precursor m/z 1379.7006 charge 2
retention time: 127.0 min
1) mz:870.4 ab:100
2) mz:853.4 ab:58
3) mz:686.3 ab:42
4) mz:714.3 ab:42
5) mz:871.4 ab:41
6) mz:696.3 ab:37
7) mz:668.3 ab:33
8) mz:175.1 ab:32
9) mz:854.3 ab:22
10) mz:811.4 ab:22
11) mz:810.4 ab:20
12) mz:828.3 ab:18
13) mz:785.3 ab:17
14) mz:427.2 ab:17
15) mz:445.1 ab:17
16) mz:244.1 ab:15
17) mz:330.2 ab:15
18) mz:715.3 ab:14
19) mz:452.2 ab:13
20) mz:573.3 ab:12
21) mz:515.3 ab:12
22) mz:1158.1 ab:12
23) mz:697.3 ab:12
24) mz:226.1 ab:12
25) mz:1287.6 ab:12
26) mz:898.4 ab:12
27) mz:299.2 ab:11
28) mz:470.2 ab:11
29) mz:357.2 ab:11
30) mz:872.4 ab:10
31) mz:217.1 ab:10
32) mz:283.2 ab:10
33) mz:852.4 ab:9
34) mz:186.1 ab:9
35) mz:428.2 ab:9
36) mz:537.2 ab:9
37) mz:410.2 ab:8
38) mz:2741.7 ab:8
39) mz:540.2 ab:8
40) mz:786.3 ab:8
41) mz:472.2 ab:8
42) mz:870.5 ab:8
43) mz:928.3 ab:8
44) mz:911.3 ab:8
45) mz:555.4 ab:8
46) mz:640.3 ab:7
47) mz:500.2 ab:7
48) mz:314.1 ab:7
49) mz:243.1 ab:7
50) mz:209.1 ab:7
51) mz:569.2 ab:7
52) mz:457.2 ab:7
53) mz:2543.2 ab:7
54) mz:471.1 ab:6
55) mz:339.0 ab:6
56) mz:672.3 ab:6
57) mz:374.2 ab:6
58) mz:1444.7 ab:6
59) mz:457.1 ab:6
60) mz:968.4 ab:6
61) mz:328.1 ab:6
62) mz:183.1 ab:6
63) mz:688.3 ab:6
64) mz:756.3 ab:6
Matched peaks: 870.4 is y7, 853.4 is y7-NH3, 686.3 is b6, 668.3 is b6-H2O, 175.1 is y1, 854.3 is y7-NH3 iso1, 785.3 is b7, 427.2 is b4-H2O, 445.1 is b4, 330.2 is b3, 573.3 is b5, 515.3 is y4, 1158.1 is b21++ or y20++, 1287.6 is b11, 898.4 is b8, 217.1 is b2, 852.4 is y7-H2O, 786.3 is b7 iso1, 555.4 is b5-H2O, 314.1 is y2-NH3, 968.4 is y8-NH3, 756.3 is y6-NH3
Best match: TDLDKLVIEMETNGTIDPEEAIRR 99%
Mods: none; Elemental formula: C116H196N32O43S; Calculated monoisotopic mass: 2757.3855 Da; Error: +0.4 ppm; Bonds covered: 11 of 23; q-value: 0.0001; Organism: Escherichia coli; Measured neutral mass: 2757.387 Da

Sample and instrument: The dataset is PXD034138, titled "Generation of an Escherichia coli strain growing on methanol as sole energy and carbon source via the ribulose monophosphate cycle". Sample source (organism): Escherichia coli. Sample conditions: material: cells. enzyme=trypsin. Run on Orbitrap Fusion Lumos. Fragment tolerance: 0.5 m/z.